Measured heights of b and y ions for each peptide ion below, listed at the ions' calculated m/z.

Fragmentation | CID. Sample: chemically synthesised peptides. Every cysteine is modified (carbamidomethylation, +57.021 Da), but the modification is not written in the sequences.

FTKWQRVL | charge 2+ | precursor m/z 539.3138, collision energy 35
-----
231.1703 0.03 = y2
249.1234 0.06 = b2
282.1525 0.01 = b4++
351.2083 0.02 = y5++
377.2183 0.06 = b3
387.2714 0.12 = y3
415.2558 0.81 = y6++
424.2323 0.44 = b6++
465.7796 0.17 = y7++
473.7665 0.38 = b7++
515.3300 0.36 = y4
563.2977 0.15 = b4
691.3562 0.04 = b5
701.4093 1.00 = y5
829.5043 0.21 = y6
847.4573 0.04 = b6
930.5519 0.02 = y7
-----

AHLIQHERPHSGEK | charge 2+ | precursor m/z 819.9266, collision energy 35
-----
322.1874 0.35 = b3
333.1768 0.04 = y3
420.2089 0.11 = y4
435.2714 0.10 = b4
557.2678 0.01 = y5
563.3300 0.20 = b5
602.7945 0.03 = y10++
610.3258 0.03 = b10++
653.8418 0.02 = b11++
654.3206 0.38 = y6
659.3365 0.10 = y11++
682.3525 0.16 = b12++
700.3889 0.15 = b6
715.8786 0.42 = y12++
746.8738 0.76 = b13++
784.4080 0.14 = y13++
810.4217 1.00 = y7
829.4315 0.25 = b7
939.4643 0.22 = y8
985.5327 0.59 = b8
1076.5232 0.49 = y9
1204.5818 0.30 = y10
1219.6443 0.16 = b10
1306.6763 0.04 = b11
1317.6658 0.28 = y11
1363.6978 0.02 = b12
1430.7499 0.12 = y12
-----

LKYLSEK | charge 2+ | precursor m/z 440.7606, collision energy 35
-----
147.1128 0.02 = y1
242.1863 0.15 = b2
276.1554 0.01 = y2
320.1711 0.01 = y5++
363.1874 0.08 = y3
384.2185 0.18 = y6++
405.2496 0.06 = b3
476.2715 0.09 = y4
518.3337 0.03 = b4
605.3657 0.01 = b5
639.3348 1.00 = y5
734.4083 0.04 = b6
767.4298 0.06 = y6
-----

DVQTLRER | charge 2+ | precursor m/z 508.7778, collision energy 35
-----
175.1190 0.06 = y1
215.1026 0.02 = b2
304.1616 0.02 = y2
337.7008 0.02 = y5++
401.7301 0.05 = y6++
444.2089 0.02 = b4
451.2643 1.00 = y7++
460.2627 0.02 = y3
557.2930 0.01 = b5
674.3944 0.02 = y5
713.3940 0.02 = b6
842.4366 0.10 = b7
-----

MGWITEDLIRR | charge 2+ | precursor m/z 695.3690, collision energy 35
-----
331.2201 0.04 = y2
336.7112 0.03 = y5++
375.1485 0.49 = b3
401.2325 0.17 = y6++
444.3041 0.04 = y3
451.7563 0.07 = y7++
488.2326 0.12 = b4
508.2984 0.14 = y8++
557.3882 1.00 = y4
589.2803 0.09 = b5
601.3380 0.22 = y9++
608.3132 0.04 = b10++
629.8488 0.12 = y10++
672.4152 0.41 = y5
718.3229 0.08 = b6
801.4577 0.05 = y6
833.3498 0.25 = b7
902.5054 0.14 = y7
946.4339 0.03 = b8
1015.5895 0.04 = y8
1059.5179 0.04 = b9
1215.6190 0.43 = b10
-----

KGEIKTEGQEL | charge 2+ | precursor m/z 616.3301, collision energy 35
-----
186.1237 0.05 = b2
261.1445 0.05 = y2
315.1663 0.18 = b3
329.2001 0.01 = b6++
389.2031 0.02 = y3
393.7214 0.02 = b7++
422.2322 0.04 = b8++
428.2504 0.51 = b4
446.2245 0.09 = y4
459.2505 0.01 = y8++
486.2614 0.17 = b9++
523.7719 0.12 = y9++
550.7828 1.00 = b10++
552.2826 0.30 = y10++
556.3453 0.52 = b5
575.2672 0.09 = y5
657.3930 0.13 = b6
676.3148 0.16 = y6
786.4356 0.43 = b7
804.4098 0.32 = y7
843.4570 0.13 = b8
917.4938 0.26 = y8
971.5156 0.43 = b9
1046.5364 0.10 = y9
1100.5582 0.03 = b10
1103.5579 0.71 = y10
-----

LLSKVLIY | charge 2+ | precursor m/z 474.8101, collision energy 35
-----
182.0812 0.32 = y1
227.1754 0.32 = b2
295.1652 0.11 = y2
314.2074 0.01 = b3
361.7260 0.01 = y6++
384.2731 0.06 = b7++
408.2493 0.11 = y3
418.2680 0.03 = y7++
442.3024 0.02 = b4
507.3177 0.01 = y4
541.3708 0.05 = b5
635.4127 0.02 = y5
654.4549 0.17 = b6
722.4447 1.00 = y6
767.5389 0.70 = b7
835.5287 0.03 = y7
-----

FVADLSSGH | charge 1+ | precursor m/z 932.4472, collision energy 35
-----
300.1302 0.18 = y3
387.1623 0.54 = y4
433.2082 0.11 = b4
500.2463 0.74 = y5
546.2922 0.20 = b5
615.2733 0.77 = y6
633.3243 0.15 = b6
686.3104 1.00 = y7
720.3563 0.18 = b7
777.3777 0.62 = b8
785.3788 0.26 = y8
-----

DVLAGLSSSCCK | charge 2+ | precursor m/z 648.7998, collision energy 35
-----
215.1026 0.14 = b2
307.1435 0.07 = y2
328.1867 0.31 = b3
399.2238 0.31 = b4
449.6915 0.01 = y8++
456.2453 0.16 = b5
467.1741 0.35 = y3
485.2101 0.07 = y9++
541.7521 0.67 = y10++
554.2061 0.44 = y4
569.3293 0.72 = b6
641.2382 0.51 = y5
656.3614 0.12 = b7
728.2702 1.00 = y6
743.3934 0.12 = b8
830.4254 0.11 = b9
841.3542 0.20 = y7
898.3757 1.00 = y8
969.4128 0.47 = y9
990.4561 0.04 = b10
1082.4969 0.11 = y10
1150.4867 0.16 = b11
-----